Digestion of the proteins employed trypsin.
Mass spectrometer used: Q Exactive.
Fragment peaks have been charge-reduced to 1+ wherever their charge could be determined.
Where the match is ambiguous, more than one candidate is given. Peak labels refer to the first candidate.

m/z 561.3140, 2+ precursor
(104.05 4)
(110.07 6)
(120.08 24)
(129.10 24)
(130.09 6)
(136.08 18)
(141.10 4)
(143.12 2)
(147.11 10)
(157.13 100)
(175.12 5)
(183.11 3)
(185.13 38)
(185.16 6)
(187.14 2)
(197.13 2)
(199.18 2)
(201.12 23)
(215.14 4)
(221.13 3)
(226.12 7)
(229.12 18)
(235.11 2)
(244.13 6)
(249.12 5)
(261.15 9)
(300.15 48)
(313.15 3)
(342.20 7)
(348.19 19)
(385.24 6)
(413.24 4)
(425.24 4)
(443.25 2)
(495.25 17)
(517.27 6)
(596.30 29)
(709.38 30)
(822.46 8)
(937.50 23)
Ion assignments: 147.11: y1, 261.15: y2, 348.19: y3, 495.25: y4, 596.30: y5, 709.38: y6, 822.46: y7, 937.50: y8, 185.13: b2, 300.15: b3, 413.24: b4, 129.10: y1-18, 130.09: y1-17, 244.13: y2-17, 157.13: a2, 385.24: a4, 187.14: int LT-28, 197.13: int LT-18, 201.12: int LD-28, 215.14: int LT, 221.13: int TF-28, 229.12: int LD, 235.11: int FS, 249.12: int TF, 342.20: int LDI, 443.25: int DILT, 120.08: immonium F
Candidates:
#1 ALDILTFSNK: 99%
Formula: C51H84N12O16
Calculated mass: 1120.6128 Da
Mass error: +0.6 ppm
Cleavages seen: 8 of 9
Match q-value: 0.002